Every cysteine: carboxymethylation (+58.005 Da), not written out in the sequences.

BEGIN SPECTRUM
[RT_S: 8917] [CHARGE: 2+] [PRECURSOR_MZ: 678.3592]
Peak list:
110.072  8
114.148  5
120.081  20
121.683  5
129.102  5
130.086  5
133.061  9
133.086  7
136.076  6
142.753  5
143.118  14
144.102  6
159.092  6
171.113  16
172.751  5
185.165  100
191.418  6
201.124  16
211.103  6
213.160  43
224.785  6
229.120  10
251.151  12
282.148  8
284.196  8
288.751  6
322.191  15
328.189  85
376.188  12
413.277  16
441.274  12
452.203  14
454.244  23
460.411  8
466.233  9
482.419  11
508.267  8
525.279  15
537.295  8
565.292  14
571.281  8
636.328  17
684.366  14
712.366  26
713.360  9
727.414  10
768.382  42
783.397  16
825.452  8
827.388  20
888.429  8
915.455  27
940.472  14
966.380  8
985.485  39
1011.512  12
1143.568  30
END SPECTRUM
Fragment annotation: 110.072 = immonium H, 120.081 = immonium F, 133.061 = y1, 159.092 = immonium W, 185.165 = a2, 201.124 = int. DL-CO, 213.160 = b2, 229.120 = int. DL, 251.151 = int. HL, 322.191 = int. AHL, 328.189 = b3, 376.188 = int. DLF, 413.277 = a4, 441.274 = b4, 454.244 = y4, 508.267 = int. WAHL, 525.279 = y5, 768.382 = y7, 915.455 = y8, 1011.512 = y9-NH3, 1143.568 = y10
Best candidate: LVDLFGWAHLAN
How sure: very strong
PTMs: none
Elemental formula: C65H94N16O16
Share of listed intensity explained: 58%
From protein: Gamma-adducin (ADD3, Q9UEY8)
Location: 147-158
Organism: Homo sapiens
Peptide ends: one end was not made by the enzyme

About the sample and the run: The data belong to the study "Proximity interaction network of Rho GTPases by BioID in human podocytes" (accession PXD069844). Taxon: Homo sapiens. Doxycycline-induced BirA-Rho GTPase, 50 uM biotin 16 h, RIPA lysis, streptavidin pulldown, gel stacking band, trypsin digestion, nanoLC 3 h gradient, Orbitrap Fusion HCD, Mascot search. Recorded for this sample: material: immortalized podocytes, streptavidin pulldown; treatment: BioID bait Rac1; genotype: wild type. The peptides come from proteins digested with trypsin. The peptides were measured on Orbitrap Fusion.